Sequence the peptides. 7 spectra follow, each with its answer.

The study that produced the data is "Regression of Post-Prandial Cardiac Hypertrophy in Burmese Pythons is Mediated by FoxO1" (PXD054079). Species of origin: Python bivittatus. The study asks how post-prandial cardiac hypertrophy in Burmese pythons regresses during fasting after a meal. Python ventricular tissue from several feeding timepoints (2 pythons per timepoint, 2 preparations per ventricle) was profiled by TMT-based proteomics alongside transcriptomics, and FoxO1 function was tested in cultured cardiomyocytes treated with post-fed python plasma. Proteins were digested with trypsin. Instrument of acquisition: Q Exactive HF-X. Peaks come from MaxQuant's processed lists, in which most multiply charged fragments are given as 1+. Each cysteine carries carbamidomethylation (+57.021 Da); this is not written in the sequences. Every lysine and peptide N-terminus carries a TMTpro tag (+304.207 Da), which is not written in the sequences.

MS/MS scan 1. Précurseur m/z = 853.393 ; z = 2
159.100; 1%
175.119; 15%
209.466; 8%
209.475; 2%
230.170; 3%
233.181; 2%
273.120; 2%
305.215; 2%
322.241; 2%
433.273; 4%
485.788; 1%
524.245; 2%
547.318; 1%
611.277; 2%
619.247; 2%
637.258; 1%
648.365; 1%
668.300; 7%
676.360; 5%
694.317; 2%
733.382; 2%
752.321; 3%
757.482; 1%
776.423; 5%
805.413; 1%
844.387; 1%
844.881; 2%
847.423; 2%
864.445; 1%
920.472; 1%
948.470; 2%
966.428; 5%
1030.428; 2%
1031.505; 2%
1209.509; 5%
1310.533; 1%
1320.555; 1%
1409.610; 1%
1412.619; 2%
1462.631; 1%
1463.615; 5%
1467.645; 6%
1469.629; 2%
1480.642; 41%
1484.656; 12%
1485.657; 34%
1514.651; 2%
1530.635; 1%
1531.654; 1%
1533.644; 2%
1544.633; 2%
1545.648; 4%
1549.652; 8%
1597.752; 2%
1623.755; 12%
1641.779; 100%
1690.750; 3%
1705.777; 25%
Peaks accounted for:
y1	175.119
y4	524.245
y5	611.277
y9	1030.428
y11 2+	637.258
b1	433.273
b2	547.318
b3	676.360
b4	733.382
b5	847.423
b6	948.470
b11	1531.654
y2-NH3	273.120
y6-CH4SO	694.317
y9-CH4SO	966.428
y11-CH4SO	1209.509
b7-CH4SO	1031.505
b11-NH3	1514.651
a3	648.365
a6	920.472
p-H2O 2+	844.387
p-NH3 2+	844.881
p	1705.777
whole tag	305.215
Call: QNEGNTM[Oxidation]SSFDR (probable, 90%)
PTMs: oxidation on M7

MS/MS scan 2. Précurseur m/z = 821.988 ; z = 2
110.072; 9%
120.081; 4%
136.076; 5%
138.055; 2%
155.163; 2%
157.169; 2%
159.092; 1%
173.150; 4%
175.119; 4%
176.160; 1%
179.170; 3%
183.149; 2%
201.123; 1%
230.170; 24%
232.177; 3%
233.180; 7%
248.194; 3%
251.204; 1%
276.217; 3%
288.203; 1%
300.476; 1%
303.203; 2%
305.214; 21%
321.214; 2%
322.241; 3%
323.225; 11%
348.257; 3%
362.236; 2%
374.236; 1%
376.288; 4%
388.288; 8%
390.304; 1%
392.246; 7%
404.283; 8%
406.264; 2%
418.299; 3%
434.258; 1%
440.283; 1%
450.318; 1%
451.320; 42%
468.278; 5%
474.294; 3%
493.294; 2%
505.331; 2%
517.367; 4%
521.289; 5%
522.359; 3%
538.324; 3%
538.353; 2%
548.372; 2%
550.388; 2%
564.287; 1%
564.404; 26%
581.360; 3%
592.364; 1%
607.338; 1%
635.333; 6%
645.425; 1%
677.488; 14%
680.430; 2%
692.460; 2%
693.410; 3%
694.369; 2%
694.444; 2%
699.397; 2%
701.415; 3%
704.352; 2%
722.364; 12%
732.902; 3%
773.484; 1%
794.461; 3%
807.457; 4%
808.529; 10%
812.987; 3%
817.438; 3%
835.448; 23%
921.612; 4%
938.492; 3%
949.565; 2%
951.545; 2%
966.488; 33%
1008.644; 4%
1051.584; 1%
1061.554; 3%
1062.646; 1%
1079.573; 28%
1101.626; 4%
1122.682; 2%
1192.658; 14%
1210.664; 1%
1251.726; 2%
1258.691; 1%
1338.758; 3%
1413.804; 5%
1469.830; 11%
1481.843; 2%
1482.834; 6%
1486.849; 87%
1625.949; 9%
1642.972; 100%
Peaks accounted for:
y1	451.320
y2	564.404
y3	677.488
y4	808.529
y5	921.612
y6	1008.644
y7	1122.682
y8	1251.726
b1	392.246
b2	521.289
b3	635.333
b4	722.364
b5	835.448
b6	966.488
b7	1079.573
b8	1192.658
b4-H2O	704.352
b5-H2O	817.438
b7-H2O	1061.554
a2	493.294
a3	607.338
a4	694.369
a5	807.457
a6	938.492
a7	1051.584
p-H2O 2+	812.987
p	1642.972
whole tag	305.214
Call: SENSLMILK (confident, 99%)
PTMs: only the fixed ones

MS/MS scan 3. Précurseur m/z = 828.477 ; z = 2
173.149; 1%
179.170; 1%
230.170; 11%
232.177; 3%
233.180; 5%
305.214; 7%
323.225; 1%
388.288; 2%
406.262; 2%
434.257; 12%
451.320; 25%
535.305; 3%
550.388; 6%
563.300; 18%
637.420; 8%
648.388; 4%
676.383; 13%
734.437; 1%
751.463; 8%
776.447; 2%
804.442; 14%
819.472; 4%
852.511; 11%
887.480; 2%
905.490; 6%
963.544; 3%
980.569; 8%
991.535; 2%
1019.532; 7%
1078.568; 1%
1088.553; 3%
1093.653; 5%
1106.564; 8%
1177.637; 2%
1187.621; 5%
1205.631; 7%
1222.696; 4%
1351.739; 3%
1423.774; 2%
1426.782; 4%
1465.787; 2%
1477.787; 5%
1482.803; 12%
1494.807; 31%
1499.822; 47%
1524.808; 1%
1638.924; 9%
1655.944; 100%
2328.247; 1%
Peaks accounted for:
y1	451.320
y2	550.388
y3	637.420
y4	751.463
y5	852.511
y6	980.569
y7	1093.653
y8	1222.696
b1	434.257
b2	563.300
b3	676.383
b4	804.442
b5	905.490
b6	1019.532
b7	1106.564
b8	1205.631
y4-NH3	734.437
y6-NH3	963.544
b5-H2O	887.480
b7-H2O	1088.553
b8-H2O	1187.621
a1	406.262
a2	535.305
a3	648.388
a4	776.447
a6	991.535
a7	1078.568
a8	1177.637
p-H2O 2+	819.472
p	1655.944
whole tag	305.214
Call: EEIQTNSVK (confident, 99%)
PTMs: only the fixed ones

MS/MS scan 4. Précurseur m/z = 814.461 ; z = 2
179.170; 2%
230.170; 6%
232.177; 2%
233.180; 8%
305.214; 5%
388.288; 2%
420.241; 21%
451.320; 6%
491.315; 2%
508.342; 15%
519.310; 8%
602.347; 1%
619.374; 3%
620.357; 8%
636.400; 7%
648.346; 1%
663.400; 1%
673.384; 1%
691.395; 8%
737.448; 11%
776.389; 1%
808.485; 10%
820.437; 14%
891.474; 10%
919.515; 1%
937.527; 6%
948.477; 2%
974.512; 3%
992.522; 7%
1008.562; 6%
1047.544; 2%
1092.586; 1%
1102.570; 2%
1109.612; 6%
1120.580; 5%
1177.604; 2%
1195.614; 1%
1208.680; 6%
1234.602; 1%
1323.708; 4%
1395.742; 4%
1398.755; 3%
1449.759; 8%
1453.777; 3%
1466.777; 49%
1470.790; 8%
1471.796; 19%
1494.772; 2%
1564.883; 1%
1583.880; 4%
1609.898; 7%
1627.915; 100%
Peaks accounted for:
y1	451.320
y2	508.342
y3	636.400
y4	737.448
y5	808.485
y6	937.527
y7	1008.562
y8	1109.612
y9	1208.680
b1	420.241
b2	519.310
b3	620.357
b4	691.395
b5	820.437
b6	891.474
b7	992.522
b8	1120.580
b9	1177.604
y3-NH3	619.374
y6-H2O	919.515
y8-NH3	1092.586
b3-H2O	602.347
b4-H2O	673.384
b7-H2O	974.512
b8-H2O	1102.570
a2	491.315
a4	663.400
p	1627.915
whole tag	305.214
Call: DVTAEATQGK (confident, 99%)
PTMs: only the fixed ones

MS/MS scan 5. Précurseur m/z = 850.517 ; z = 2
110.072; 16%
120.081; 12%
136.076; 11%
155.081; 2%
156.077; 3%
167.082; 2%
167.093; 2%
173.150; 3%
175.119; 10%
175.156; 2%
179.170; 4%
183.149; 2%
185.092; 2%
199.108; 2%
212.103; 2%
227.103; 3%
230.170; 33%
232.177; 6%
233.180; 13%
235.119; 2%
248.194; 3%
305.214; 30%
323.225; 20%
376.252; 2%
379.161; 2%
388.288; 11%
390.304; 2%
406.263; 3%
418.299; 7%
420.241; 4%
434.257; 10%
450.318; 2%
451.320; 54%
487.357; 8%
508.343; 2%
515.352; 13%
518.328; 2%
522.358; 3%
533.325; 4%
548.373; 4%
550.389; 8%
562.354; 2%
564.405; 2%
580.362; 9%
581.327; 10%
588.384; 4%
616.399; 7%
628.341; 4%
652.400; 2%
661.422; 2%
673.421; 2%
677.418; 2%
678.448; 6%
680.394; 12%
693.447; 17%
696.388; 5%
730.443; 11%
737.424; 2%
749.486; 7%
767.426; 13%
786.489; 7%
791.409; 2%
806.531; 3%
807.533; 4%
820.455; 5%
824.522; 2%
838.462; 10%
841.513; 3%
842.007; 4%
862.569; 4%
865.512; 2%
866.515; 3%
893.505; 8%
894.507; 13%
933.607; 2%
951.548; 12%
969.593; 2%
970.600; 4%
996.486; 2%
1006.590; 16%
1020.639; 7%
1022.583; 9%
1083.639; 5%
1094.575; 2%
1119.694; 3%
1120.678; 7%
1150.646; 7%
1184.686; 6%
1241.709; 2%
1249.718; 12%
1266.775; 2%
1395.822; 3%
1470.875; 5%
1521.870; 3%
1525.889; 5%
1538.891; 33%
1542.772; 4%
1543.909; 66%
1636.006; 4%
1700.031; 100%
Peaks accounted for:
y1	451.320
y2	550.389
y3	678.448
y4	749.486
y5	862.569
y6	933.607
y7	1020.639
y9	1266.775
b1	434.257
b2	581.327
b3	680.394
b4	767.426
b5	838.462
b6	951.548
b7	1022.583
b8	1150.646
b9	1249.718
y3-NH3	661.422
b5-H2O	820.455
a1	406.263
a3	652.400
p-H2O 2+	841.513
p-NH3 2+	842.007
p	1700.031
imm(F)	120.081
whole tag	305.214
Call: EFVSALAQVK (confident, 99%)
PTMs: only the fixed ones

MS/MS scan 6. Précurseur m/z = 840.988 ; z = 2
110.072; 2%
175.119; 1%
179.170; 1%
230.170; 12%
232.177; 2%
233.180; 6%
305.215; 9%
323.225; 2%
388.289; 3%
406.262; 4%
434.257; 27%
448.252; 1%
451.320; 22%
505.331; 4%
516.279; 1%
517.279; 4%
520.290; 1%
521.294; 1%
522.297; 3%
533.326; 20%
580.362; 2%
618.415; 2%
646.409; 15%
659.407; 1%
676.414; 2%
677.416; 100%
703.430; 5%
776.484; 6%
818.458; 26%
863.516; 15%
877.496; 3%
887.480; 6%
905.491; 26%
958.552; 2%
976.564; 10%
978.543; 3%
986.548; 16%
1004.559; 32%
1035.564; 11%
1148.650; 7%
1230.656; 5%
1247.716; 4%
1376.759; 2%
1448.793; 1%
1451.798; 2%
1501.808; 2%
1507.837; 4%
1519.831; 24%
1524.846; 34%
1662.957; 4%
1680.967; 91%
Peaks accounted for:
y1	451.320
y2	580.362
y3	677.416
y4	776.484
y5	863.516
y6	978.543
y7	1035.564
y8	1148.650
y9	1247.716
b1	434.257
b2	533.326
b3	646.409
b4	703.430
b5	818.458
b6	905.491
b7	1004.559
b9	1230.656
y3-H2O	659.407
b6-H2O	887.480
b7-H2O	986.548
a1	406.262
a2	505.331
a3	618.415
a6	877.496
a7	976.564
p	1680.967
whole tag	305.215
Call: EVLGDSVPEK (confident, 99%)
PTMs: only the fixed ones

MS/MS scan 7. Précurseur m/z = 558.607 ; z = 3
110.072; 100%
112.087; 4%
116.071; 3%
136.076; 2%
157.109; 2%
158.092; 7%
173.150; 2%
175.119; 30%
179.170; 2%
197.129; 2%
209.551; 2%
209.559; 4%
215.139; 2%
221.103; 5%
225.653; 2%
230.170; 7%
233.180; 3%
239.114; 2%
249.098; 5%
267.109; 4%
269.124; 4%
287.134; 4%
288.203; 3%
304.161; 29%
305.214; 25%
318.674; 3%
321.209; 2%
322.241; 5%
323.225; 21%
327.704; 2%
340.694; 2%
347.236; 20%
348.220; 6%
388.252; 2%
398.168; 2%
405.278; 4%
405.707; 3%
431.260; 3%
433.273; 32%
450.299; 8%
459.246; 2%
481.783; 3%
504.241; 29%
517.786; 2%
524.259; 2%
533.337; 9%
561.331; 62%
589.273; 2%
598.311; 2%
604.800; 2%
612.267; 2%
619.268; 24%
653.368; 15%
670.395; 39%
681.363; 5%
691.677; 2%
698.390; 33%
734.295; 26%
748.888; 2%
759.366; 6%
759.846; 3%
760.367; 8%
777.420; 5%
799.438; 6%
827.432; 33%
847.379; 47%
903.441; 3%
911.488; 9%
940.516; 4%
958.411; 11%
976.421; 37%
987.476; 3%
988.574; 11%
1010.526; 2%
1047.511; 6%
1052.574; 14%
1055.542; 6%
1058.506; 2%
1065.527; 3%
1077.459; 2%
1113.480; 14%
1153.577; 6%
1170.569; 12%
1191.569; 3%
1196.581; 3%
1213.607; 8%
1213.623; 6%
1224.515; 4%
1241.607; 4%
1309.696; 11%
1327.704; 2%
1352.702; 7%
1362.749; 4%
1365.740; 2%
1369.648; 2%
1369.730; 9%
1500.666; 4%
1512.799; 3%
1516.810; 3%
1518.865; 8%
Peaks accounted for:
y1	175.119
y2	304.161
y4	504.241
y5	619.268
y6	734.295
y7	847.379
y8	976.421
y9	1113.480
b1	433.273
b2	561.331
b3	698.390
b4	827.432
b5	940.516
b6	1055.542
b7	1170.569
b8	1241.607
y1-H2O	157.109
y1-NH3	158.092
y2-NH3	287.134
y8-H2O	958.411
y10-NH3	1224.515
y10-H2O 2+	612.267
b3-NH3	681.363
b3-H2O 2+	340.694
b4-NH3 2+	405.707
a1	405.278
a2	533.337
a3	670.395
a4	799.438
a8	1213.607
internal-HE-CO	239.114
internal-HE-H2O	249.098
internal-HE	267.109
imm(H)	110.072
imm(R-NH3)	112.087
whole tag	305.214
Call: QQHELDDAEER (confident, 99%)
PTMs: only the fixed ones